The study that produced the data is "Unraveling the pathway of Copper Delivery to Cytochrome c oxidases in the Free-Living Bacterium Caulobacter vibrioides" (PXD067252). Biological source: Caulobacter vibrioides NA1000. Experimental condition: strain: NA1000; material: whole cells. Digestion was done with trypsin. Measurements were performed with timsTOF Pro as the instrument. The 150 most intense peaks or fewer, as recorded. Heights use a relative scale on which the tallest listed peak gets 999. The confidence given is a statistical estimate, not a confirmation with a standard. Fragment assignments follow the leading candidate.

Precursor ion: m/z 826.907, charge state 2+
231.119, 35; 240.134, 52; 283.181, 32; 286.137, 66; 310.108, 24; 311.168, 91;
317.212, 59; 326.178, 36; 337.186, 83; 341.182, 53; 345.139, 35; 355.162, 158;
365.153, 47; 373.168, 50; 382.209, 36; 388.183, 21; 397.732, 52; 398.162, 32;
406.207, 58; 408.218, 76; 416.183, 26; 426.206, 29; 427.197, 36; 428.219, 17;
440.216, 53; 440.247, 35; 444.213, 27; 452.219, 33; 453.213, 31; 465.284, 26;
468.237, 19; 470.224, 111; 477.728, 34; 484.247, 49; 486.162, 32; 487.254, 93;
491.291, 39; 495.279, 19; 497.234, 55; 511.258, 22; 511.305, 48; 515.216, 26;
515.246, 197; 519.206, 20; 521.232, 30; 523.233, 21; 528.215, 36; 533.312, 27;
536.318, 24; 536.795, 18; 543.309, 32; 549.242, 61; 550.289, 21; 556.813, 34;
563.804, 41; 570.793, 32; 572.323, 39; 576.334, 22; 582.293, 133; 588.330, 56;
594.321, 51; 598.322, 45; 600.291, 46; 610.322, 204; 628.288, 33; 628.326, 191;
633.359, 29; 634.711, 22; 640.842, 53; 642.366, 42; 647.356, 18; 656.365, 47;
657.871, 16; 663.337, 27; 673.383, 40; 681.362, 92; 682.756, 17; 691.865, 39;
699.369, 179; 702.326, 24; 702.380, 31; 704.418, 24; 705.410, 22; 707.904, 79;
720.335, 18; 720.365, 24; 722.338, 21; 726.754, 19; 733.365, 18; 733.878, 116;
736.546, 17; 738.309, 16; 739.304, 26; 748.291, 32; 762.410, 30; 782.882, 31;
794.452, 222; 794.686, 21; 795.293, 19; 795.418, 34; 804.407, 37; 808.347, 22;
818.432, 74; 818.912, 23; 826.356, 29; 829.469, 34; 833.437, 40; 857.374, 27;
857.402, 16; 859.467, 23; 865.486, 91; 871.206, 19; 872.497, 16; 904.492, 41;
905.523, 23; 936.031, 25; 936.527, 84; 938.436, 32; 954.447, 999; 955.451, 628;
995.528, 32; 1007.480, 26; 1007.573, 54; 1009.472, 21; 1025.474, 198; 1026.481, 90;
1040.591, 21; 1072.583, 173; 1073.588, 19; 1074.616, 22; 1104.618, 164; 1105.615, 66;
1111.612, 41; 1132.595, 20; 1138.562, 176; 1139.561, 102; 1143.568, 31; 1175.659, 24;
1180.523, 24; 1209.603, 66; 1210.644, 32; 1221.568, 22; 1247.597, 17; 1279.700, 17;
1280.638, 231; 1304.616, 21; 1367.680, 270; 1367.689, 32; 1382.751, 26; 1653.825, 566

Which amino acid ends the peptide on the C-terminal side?
K = lysine.

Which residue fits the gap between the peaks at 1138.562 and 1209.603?
gap=71.041; residue=alanine (A); residue mass=71.037

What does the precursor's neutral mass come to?
With 1.00728 as the proton mass, (m/z − 1.00728) × 2 = 1651.799 Da.

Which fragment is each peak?
y(4) = 406.207, y(5) +D = 521.232, y(7) +AQ = 720.335, y(8) +H = 857.402, y(9) +P = 954.447, y(9)^2 = 477.728, y(10) +A = 1025.474, y(11) +L = 1138.562, y(12) +A = 1209.603, y(13) +A = 1280.638, y(14) +S = 1367.680, y(15)^2 +V = 733.878, b(3) +DAV = 286.137, b(4) +S = 373.168, b(5) +A = 444.213, b(6) +A = 515.246, b(7) +L = 628.326, b(8) +A = 699.369, b(13) = 1247.597, b(14) +G = 1304.616, y(7)-18 = 702.326, y(10)-18 = 1007.480, b(4)-18 = 355.162, b(5)-18 = 426.206, b(6)-18 = 497.234, b(7)-18 = 610.322, b(8)-18 = 681.362, internal PHAQD = 549.242, y(9)+i = 955.451, y(10)+i = 1026.481, y(11)+i = 1139.561

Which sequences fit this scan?
DAVSAALAPHAQDGMAK
How sure: 99%
Runners-up: none close

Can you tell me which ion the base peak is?
The peak at m/z 954.447 is y(9): the last 9 residues (PHAQDGMAK), charge 1+.

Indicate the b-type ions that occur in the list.
b3, b4, b5, b6, b7, b8, b13 and b14.

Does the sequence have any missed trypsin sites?
Missed cleavages: none.